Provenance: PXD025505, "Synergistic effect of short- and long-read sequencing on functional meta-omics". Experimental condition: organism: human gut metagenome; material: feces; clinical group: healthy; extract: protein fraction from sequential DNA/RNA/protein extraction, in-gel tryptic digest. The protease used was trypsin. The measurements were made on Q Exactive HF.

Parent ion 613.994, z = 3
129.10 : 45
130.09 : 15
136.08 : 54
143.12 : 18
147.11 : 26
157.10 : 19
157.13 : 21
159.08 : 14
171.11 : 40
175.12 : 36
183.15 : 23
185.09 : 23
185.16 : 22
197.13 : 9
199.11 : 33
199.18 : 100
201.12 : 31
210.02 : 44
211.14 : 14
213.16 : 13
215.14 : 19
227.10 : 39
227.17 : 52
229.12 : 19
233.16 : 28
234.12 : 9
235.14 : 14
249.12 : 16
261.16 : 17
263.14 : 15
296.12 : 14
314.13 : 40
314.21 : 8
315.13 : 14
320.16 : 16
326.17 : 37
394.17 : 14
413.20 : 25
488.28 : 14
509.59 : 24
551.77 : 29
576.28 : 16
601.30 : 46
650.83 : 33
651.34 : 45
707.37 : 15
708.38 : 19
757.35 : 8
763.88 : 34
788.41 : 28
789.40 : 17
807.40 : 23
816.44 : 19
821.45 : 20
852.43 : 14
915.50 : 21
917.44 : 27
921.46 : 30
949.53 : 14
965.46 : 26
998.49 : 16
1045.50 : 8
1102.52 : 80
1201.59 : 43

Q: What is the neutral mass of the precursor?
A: Evaluating 3 × (m/z − 1.00728) gives 1838.960 Da.

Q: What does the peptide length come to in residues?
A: A total of 16 residues.

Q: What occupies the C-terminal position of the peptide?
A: The residue is arginine (R).

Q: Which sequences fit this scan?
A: ILSPEVVGQEHYEIAR, 99%

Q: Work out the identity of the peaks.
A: y1 175.12; y4 488.28; y5 651.34; y6 788.41; y7 917.44; y8 1045.50; y9 1102.52; y9^2 551.77; y10 1201.59; y10^2 601.30; y11^2 650.83; y13^2 763.88; y13^3 509.59; y14^2 807.40; b2 227.17; b3 314.21; b14-17^2 789.40; a2 199.18; int. VG-28 129.10; int. VG 157.10; int. SP 185.09; int. PE-28 199.11; int. LS 201.12; int. PE 227.10; int. EV 229.12; int. SPE-18 296.12; int. SPE 314.13; int. GQE 315.13; int. PEV 326.17; int. SPEV 413.20; Imm-Y 136.08